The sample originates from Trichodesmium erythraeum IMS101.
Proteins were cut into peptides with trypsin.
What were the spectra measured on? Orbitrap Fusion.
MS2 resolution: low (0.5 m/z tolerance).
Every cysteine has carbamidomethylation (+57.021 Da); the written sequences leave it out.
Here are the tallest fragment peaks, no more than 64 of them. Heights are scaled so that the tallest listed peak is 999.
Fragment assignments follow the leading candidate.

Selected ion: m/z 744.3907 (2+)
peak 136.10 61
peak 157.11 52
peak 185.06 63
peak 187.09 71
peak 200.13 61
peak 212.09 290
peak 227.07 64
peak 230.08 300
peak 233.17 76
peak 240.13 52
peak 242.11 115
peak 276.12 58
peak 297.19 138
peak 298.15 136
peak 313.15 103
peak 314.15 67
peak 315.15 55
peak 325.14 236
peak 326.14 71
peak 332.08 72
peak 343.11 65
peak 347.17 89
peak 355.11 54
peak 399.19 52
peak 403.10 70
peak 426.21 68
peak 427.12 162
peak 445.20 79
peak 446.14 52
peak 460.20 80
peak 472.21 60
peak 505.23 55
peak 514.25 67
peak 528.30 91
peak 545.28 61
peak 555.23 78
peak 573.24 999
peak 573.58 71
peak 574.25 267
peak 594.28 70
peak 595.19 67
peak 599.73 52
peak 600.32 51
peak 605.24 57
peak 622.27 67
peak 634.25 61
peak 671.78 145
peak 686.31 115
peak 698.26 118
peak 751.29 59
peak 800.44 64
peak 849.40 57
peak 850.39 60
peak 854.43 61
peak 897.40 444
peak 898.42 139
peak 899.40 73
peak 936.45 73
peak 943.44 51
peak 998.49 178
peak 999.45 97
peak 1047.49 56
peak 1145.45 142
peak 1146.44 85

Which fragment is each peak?
y2 +EK 276.12, y3 +A 347.17, y5 +PE 573.24, y6 +I 686.31, y7 +N 800.44, y8 +P 897.40, y9 +T 998.49, y10 +F 1145.45, b3 +GAT 230.08, b4 +L 343.11, y5-H2O 555.23, b3-H2O 212.09, b4-H2O 325.14, b5-H2O 472.21, y9 isotope 999.45, y10 isotope 1146.44

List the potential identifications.
GATLFTPNIPEAEK
Confidence: secure